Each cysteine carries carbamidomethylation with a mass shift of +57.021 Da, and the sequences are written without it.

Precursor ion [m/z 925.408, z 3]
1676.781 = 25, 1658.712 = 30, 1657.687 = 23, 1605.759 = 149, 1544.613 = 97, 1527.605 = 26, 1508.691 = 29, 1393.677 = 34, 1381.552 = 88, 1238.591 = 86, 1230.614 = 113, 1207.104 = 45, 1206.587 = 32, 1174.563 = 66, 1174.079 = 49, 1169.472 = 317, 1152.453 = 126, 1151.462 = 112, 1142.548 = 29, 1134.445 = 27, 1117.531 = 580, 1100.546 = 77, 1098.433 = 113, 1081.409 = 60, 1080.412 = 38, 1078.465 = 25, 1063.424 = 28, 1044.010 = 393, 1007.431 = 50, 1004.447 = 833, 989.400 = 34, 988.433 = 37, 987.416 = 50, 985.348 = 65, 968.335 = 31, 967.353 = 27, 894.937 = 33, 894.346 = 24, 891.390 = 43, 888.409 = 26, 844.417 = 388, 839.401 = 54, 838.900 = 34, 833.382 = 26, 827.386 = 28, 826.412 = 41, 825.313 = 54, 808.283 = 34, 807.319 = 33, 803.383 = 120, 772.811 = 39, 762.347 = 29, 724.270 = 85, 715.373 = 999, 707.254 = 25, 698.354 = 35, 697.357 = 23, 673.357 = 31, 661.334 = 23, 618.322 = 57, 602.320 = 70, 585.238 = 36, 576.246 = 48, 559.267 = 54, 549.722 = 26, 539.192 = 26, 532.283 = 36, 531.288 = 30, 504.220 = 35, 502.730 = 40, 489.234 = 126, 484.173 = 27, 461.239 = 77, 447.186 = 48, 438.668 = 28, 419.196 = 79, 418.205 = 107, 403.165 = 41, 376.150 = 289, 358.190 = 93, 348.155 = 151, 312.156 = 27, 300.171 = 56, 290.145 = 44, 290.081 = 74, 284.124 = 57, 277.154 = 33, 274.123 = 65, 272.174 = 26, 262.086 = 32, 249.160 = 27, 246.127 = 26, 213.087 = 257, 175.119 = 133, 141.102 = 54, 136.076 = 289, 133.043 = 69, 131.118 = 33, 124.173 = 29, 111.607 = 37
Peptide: YTNCGQTCIAPDYILCEPSIQDR
Reliability: very strong
Alternative assignments: none found
Modified residues: only the fixed ones
Matched intensity: 75%
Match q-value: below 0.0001
Observed mass: 2773.202 Da
Fragment assignments: 175.119 [y1], 290.145 [y2], 418.205 [y3], 531.288 [y4], 618.322 [y5], 715.373 [y6], 358.190 [y6(2+)], 844.417 [y7], 1004.447 [y8], 502.730 [y8(2+)], 1117.531 [y9], 559.267 [y9(2+)], 1230.614 [y10], 1393.677 [y11], 1508.691 [y12], 1605.759 [y13], 803.383 [y13(2+)], 1676.781 [y14], 838.900 [y14(2+)], 539.192 [b4], 724.270 [b6], 825.313 [b7], 985.348 [b8], 1098.433 [b9], 1169.472 [b10], 1381.552 [b12], 1544.613 [b13], 1657.687 [b14], 697.357 [y6-H2O], 826.412 [y7-H2O], 827.386 [y7-NH3], 987.416 [y8-NH3], 1081.409 [b9-NH3], 1151.462 [b10-H2O], 1152.453 [b10-NH3], 213.087 [int PD], 246.127 [int CI-CO], 249.160 [int YI-CO], 262.086 [int TC], 274.123 [int CI], 277.154 [int YI], 284.124 [int APD], 290.081 [int CE], 376.150 [int PDY], 403.165 [int LCE], 447.186 [int APDY], 489.234 [int PDYI], 602.320 [int PDYIL], 762.347 [int PDYILC], 133.043 [Imm-C(cam)], 136.076 [Imm-Y], 839.401 [y14(2+)+i]

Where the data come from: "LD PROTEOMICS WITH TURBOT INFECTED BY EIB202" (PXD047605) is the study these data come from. Species sampled: Scophthalmus maximus. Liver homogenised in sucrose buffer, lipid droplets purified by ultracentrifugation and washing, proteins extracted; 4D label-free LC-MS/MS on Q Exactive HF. Sample conditions: material: liver lipid droplets; time: 48 hours post-injection; treatment: PBS injection (control). Proteolysis: trypsin. How were the spectra acquired? On Q Exactive HF, using HCD.